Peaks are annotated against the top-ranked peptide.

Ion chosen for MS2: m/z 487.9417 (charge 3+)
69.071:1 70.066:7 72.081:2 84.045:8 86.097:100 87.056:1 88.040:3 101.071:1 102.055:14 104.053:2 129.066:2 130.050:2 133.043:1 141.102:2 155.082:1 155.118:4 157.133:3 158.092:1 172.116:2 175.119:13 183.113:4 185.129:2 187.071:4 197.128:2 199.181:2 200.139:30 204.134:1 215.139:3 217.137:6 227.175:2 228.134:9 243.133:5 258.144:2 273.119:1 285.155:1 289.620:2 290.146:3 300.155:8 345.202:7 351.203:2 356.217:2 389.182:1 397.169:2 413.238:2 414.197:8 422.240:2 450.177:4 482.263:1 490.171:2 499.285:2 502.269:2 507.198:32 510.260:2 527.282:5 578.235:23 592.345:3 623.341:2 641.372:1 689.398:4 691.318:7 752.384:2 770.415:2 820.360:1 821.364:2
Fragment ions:
| m/z | ion |
|---|---|
| 204.13 | y2 +GK |
| 351.20 | y3 +F |
| 422.24 | y4 +A |
| 592.35 | y6 +GI |
| 689.40 | y7 +P |
| 345.20 | y7(2+) |
| 389.18 | b4 |
| 502.27 | b5 +I |
| 217.14 | a2 |
| 482.26 | precursor-NH3(3+) |
| 258.14 | ISG internal |
| 70.07 | immonium P |
| 86.10 | immonium L/I |
| 104.05 | immonium M |
Rank 1: MISGILASPGIAFGK (prob. 99%)
Modifications: none
Precursor mass error: -1.9 ppm
Bonds covered: 7 of 14
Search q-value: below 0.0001
Organism: Escherichia coli
Probably mixed in: NIGEILELAGC[Carbamidomethyl]DR, charge 3, m/z 487.25; its peaks: y1 175.12, b2 228.13, b3 285.16, y2 290.15, b4 414.20, y3 450.18, y4 507.20, b5 527.28, y5 578.24, y6 691.32, y7 820.36

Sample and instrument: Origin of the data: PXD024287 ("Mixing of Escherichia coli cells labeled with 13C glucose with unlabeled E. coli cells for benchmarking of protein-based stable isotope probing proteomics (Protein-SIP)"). This one is from Escherichia coli. Protease: trypsin. Measured on Q Exactive Plus (HCD).